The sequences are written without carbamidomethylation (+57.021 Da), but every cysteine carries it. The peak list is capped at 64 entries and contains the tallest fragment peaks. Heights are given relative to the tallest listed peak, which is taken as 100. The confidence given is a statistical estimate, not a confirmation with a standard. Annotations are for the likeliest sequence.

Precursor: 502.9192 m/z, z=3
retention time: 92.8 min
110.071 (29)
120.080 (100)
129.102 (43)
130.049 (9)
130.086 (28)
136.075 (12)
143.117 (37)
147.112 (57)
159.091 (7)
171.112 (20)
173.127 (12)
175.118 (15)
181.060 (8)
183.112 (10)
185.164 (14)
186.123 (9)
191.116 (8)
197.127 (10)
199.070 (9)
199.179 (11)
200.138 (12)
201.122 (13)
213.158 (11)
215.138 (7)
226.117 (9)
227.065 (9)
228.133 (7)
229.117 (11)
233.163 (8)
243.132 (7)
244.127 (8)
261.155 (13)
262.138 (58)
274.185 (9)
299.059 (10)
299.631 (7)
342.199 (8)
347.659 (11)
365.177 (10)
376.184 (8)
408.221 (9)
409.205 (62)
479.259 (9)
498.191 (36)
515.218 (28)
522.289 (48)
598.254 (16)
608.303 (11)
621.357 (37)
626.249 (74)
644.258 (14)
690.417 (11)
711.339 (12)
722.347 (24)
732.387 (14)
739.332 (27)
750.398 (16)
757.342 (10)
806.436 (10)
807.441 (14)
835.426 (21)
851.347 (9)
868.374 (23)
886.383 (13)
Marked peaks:
m/z 147.112: y1 +K
m/z 262.138: y2 +D
m/z 409.205: y3 +F
m/z 522.289: y4 +L
m/z 621.357: y5 +V
m/z 750.398: y6 +E
m/z 644.258: b5
m/z 757.342: b6 +L
m/z 886.383: b7 +E
m/z 129.102: y1-H2O
m/z 130.086: y1-NH3
m/z 244.127: y2-H2O
m/z 732.387: y6-H2O
m/z 227.065: b2-H2O
m/z 498.191: b4-H2O
m/z 626.249: b5-H2O
m/z 739.332: b6-H2O
m/z 868.374: b7-H2O
m/z 185.164: int(VL-CO)
m/z 201.122: int(EV-CO)
m/z 213.158: int(VL)
m/z 215.138: int(LE-CO)
m/z 229.117: int(EV)
m/z 243.132: int(LE)
m/z 342.199: int(LEV)
m/z 376.184: int(LFD)
m/z 515.218: int(DDRQ)
m/z 120.080: imm. F
Assignment: EDDRQLEVLFDK (very high)
Calculated monoisotopic mass: 1505.7362 Da | Precursor mass error: -0.3 ppm | Share of listed intensity explained: 64% | Backbone bonds with an ion: 7 of 11 | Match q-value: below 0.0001 | Taxon: Sparus aurata
Another precursor seems to contribute: GLLNEAFGGK, 2+, precursor 503.27. Ions: b2 171.112, y3 261.155, y4 408.221, y5 479.259, y6 608.303, y7 722.347, y8 835.426

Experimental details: The sample was sourced from Sparus aurata. Enzymatic digestion was performed using trypsin. Data were collected on Q Exactive.